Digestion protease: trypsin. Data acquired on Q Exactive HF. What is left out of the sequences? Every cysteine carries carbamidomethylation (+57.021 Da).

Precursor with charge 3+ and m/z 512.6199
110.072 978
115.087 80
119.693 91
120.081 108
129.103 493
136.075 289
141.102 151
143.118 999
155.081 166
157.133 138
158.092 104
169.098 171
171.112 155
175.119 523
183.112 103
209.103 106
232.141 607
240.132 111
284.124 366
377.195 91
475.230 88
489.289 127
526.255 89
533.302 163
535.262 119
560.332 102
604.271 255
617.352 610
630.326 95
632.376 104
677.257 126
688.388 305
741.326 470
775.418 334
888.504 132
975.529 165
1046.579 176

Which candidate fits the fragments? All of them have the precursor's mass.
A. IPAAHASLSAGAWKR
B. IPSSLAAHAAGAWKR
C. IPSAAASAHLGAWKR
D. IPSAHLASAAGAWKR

A
Ion types: b and y; matched: 9 for A, 5 for B, 4 for C and 5 for D.

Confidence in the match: 98%
Peak annotations: immonium H = 110.072, y5 = 617.352, y1 = 175.119, y7 = 775.418, y6 = 688.388, y10 = 1046.579, y9 = 975.529, y8 = 888.504, y3 = 489.289, int. PAAHAS = 535.262, int. PAA = 240.132, y1-NH3 = 158.092, y4 = 560.332, b7-H2O = 630.326, int. PAAH = 377.195